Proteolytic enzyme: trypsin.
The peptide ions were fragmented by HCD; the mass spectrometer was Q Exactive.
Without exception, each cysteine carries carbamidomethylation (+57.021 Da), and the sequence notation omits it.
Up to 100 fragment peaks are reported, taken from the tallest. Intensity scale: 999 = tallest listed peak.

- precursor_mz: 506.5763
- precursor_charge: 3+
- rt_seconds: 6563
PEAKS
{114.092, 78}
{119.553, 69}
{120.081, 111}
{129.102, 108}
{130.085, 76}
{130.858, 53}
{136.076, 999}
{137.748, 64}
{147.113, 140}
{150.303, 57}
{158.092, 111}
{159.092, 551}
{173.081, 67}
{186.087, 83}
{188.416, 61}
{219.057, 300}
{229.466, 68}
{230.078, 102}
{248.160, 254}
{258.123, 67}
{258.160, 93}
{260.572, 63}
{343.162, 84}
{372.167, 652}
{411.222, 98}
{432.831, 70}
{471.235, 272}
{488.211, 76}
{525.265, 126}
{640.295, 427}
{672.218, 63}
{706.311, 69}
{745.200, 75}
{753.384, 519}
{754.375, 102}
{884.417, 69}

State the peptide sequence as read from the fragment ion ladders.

The neutral mass is 1516.707 Da for the 3+ precursor at m/z 506.5763.

y-ion ladder, read starting at the C-terminus, from H2O plus a proton (19.018):
y1 147.113: +128.095 = K
y2 248.160: +101.047 = T
y3 411.222: +163.062 = Y
y4 525.265: +114.043 = N
y5 640.295: +115.030 = D
y6 753.384: +113.089 = L/I
y7 884.417: +131.033 = M
From the last y ion to the whole peptide (MH+): 633.30 = a gap, left open

b series, read from the N-terminus, beginning at a proton (1.007):
b2 186.087: +185.080 = perhaps A + N, or G + Q (order unknown)
b3 372.167: +186.080 = W
b4 471.235: +99.068 = V

Across the two ladders, b 471.235 to the complement of y 884.417: 163.07 = Y

These singly charged ions give only part of the sequence: <185.080>WVYMLDNYTK. L is written for L/I.

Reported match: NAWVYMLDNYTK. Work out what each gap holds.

NA weighs 185.080, for the gap of 185.080.
The peptide's calculated mass is 1516.702 Da.

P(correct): 0.99
Ion assignments: 147.113 [y1], 248.160 [y2], 411.222 [y3], 525.265 [y4], 640.295 [y5], 753.384 [y6], 884.417 [y7], 186.087 [b2], 372.167 [b3], 471.235 [b4], 129.102 [y1-H2O], 130.085 [y1-NH3], 158.092 [a2], 230.078 [int DN], 258.123 [int AW], 343.162 [int LDN], 136.076 [imm(Y)], 159.092 [imm(W)]